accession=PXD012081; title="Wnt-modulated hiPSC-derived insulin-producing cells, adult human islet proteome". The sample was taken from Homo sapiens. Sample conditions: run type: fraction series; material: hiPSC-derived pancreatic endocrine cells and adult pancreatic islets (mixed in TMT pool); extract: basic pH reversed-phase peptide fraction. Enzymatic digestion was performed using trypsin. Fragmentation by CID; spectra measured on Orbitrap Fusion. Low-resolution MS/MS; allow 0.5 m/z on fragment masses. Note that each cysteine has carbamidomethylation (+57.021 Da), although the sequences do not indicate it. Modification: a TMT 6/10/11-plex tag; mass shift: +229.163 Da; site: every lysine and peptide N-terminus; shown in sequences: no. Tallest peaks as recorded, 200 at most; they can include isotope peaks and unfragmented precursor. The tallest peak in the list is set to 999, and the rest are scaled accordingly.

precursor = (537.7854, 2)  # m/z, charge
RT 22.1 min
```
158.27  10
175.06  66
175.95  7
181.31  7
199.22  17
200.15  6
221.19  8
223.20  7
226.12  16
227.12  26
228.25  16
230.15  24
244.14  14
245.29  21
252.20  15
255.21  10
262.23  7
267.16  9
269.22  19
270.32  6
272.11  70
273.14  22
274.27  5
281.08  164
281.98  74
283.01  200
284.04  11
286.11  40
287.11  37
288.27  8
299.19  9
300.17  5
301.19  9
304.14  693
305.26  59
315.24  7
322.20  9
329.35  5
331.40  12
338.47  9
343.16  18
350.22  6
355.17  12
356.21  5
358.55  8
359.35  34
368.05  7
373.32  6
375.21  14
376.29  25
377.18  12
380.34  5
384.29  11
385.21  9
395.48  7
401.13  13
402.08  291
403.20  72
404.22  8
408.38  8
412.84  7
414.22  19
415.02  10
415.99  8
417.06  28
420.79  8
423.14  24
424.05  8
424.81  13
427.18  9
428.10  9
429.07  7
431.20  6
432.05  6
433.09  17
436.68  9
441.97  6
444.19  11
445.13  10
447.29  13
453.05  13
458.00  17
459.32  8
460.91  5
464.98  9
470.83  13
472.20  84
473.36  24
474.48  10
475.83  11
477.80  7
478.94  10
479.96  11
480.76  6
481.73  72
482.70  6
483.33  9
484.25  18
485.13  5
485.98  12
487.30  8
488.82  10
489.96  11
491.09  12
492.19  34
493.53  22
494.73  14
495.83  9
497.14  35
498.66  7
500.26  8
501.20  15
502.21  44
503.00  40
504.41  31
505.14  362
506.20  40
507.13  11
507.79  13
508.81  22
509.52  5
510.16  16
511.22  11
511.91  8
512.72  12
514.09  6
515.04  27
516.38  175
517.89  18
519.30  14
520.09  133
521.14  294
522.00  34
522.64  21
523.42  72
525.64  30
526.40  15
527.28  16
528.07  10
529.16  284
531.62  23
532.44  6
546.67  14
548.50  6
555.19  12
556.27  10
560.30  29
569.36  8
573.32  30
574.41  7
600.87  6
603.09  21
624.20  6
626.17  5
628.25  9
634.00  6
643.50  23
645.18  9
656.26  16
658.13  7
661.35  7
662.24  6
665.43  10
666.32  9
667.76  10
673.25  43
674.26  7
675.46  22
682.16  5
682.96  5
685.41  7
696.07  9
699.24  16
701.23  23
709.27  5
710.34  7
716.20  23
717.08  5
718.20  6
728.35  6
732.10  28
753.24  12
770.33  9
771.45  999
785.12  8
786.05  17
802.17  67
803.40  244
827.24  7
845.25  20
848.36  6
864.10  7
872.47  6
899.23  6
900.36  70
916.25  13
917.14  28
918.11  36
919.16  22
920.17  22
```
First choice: ELPSDER
Probability correct: 95%
Mods: only the fixed ones; Chemical formula: C42[13C]4H76N11[15N]O17; Theoretical neutral mass: 1073.5556 Da; Precursor mass error: +0.6 ppm; Backbone bonds with an ion: 3 of 6; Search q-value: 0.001; Protein's organism: Homo sapiens; Precursor neutral mass: 1073.556 Da
Fragment ions: 175.06 is y1 | 286.11 is y2-H2O | 304.14 is y2 | 402.08 is y3-NH3 | 403.20 is y3-NH3 isotope | 472.20 is b2 | 473.36 is b2 isotope | 771.45 is b5 | 900.36 is b6